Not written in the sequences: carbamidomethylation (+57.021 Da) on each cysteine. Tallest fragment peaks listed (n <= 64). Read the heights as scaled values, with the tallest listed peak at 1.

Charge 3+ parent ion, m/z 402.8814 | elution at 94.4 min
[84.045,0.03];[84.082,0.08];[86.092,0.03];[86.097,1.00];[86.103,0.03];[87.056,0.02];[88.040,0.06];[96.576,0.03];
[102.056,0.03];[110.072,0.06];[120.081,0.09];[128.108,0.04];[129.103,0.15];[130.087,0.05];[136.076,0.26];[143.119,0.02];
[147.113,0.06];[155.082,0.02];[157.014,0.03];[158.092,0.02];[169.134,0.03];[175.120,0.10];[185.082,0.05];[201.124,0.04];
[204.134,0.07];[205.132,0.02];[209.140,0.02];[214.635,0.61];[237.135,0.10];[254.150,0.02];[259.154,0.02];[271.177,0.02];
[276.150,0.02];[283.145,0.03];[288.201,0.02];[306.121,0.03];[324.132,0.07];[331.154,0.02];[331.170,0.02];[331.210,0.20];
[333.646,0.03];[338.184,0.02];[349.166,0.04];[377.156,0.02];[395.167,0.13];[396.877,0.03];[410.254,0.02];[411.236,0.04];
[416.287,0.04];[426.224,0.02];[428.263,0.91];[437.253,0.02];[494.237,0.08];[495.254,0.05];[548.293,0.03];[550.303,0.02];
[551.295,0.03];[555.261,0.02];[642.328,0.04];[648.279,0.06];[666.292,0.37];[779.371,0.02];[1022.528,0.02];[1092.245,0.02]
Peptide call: [+42.0106]-SGHAVGDIPGVR - likely
Measured neutral mass: 1205.622 Da
Ion assignments: 86.10 imm(L/I), 88.04 imm(D), 102.06 a1, 110.07 imm(H), 155.08 internal PG, 158.09 y1-NH3, 175.12 y1, 214.64 y4^2, 254.15 internal PGV, 271.18 y5^2, 306.12 b3-H2O, 324.13 b3, 331.21 y3, 333.65 b7^2, 377.16 b4-H2O, 395.17 b4, 396.88 precursor-H2O^3, 410.25 y4-H2O, 411.24 y4-NH3, 428.26 y4, 494.24 b5, 648.28 b7-H2O, 666.29 b7, 779.37 b8

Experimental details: The material is from Caenorhabditis elegans. 75 µg protein per species run on 4-12% Bis-Tris gel, eight slices, in-gel trypsin digestion, C18 StageTip desalting; nanoLC C18 reversed phase, DDA HCD on Q Exactive Plus or Exploris 480, positive mode. Recorded for this sample: fraction: gel slice 7. The digesting enzyme was trypsin. How were the ions fragmented? By HCD.